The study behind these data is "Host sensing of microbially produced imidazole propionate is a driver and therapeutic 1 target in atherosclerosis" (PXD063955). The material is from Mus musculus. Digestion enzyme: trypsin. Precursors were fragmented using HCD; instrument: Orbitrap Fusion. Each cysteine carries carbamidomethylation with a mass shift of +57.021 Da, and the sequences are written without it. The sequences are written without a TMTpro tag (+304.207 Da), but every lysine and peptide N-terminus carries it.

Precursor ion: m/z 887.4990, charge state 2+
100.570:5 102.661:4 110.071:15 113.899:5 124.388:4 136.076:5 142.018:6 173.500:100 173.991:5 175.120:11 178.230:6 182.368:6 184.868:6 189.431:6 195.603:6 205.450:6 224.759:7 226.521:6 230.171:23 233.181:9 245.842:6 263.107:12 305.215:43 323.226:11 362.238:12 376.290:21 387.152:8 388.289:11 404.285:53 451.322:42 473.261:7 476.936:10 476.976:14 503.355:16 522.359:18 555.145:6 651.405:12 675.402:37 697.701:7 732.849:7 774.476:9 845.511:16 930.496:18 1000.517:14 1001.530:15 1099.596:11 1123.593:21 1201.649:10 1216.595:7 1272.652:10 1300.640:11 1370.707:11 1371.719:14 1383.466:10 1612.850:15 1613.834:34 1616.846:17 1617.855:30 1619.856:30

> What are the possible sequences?
VVGDVAYDEAK
Assignment confidence: confident

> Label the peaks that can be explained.
- 404.29: b1
- 305.22: tag ion
- 451.32: y1
- 675.40: b4
- 1123.59: b8
- 376.29: a1
- 522.36: y2
- 503.36: b2
- 845.51: b6
- 1000.52: y6
- 1371.72: y10 13C
- 651.41: y3
- 1370.71: y10
- 1099.60: y7
- 774.48: b5
- 136.08: immonium Y

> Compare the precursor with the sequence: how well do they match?
The calculated m/z comes out at 887.4976, for an error of +1.6 ppm.

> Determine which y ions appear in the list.
y1, y2, y3, y6, y7 and y10.